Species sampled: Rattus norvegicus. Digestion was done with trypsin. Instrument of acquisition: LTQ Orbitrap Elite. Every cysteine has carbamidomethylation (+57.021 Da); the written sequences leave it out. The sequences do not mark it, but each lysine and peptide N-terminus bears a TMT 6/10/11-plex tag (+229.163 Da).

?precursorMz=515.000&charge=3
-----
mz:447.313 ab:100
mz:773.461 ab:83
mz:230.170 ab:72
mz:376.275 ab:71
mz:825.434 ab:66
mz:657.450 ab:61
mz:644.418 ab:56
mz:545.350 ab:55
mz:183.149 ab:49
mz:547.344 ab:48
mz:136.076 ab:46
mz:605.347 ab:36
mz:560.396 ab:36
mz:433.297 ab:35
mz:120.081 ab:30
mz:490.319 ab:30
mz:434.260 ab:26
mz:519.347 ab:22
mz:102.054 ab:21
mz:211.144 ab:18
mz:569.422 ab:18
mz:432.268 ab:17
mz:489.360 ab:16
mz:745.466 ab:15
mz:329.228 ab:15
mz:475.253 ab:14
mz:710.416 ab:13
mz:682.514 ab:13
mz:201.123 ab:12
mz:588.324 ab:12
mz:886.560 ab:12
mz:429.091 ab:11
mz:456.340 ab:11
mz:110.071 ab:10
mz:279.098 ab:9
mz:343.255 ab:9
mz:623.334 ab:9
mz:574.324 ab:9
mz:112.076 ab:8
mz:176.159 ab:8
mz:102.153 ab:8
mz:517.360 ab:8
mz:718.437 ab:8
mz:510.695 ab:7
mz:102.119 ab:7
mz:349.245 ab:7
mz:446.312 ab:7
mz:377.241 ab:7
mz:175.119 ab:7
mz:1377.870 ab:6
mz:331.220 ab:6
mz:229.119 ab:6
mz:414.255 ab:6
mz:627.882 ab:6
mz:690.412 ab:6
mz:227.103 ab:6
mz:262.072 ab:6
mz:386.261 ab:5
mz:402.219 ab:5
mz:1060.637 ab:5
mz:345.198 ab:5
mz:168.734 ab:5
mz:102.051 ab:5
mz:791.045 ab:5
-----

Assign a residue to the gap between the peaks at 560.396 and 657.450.
The match is proline (P): gap 97.054, residue mass 97.053.

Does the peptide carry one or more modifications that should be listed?
No, there is none to report.

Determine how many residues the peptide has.
It contains 10 residues.

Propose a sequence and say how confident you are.
TTLVELPIAK
Confidence in the match: very high, 99%

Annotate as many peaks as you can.
102.054 = imm(E), 230.170 = cleaved tag, 329.228 = y4(2+), 331.220 = b1, 376.275 = y1, 414.255 = b2-H2O, 432.268 = b2, 447.313 = y2, 545.350 = b3, 560.396 = y3, 644.418 = b4, 657.450 = y4, 745.466 = a5, 773.461 = b5

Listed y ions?
y1, y2, y3 and y4.